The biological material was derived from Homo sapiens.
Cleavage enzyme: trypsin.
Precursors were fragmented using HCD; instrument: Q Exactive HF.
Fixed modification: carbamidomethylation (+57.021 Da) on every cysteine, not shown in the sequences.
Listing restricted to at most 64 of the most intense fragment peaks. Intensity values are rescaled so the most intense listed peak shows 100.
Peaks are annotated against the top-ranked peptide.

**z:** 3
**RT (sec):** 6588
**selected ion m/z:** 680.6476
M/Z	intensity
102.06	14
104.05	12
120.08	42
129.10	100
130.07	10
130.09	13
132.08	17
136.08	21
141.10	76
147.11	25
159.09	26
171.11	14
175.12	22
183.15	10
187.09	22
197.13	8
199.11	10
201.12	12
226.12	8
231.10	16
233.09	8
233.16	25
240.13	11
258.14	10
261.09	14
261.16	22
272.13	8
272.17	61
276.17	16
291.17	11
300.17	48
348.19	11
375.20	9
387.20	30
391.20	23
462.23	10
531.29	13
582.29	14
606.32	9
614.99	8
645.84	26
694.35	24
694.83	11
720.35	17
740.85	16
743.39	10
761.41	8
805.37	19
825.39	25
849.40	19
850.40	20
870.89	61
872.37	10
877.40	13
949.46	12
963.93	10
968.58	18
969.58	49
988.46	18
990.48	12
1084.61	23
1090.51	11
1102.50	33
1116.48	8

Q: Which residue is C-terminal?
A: K, that is, lysine.

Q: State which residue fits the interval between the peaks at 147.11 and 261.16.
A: Gap 114.05: asparagine (N), residue mass 114.04.

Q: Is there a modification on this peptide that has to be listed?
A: No modification to report.

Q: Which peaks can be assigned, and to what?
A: 147.11 y1, 261.16 y2, 348.19 y3, 462.23 y4, 582.29 y10^2, 740.85 y13^2, 805.37 y14^2, 870.89 y15^2, 963.93 y16^2, 300.17 b2, 129.10 y1-H2O, 130.09 y1-NH3, 272.17 a2, 102.06 immonium E, 104.05 immonium M, 136.08 immonium Y, 159.09 immonium W

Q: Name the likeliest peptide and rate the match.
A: LWMEAMDGREPVYNSNK
Estimated confidence: confident, 99%

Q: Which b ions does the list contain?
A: b2.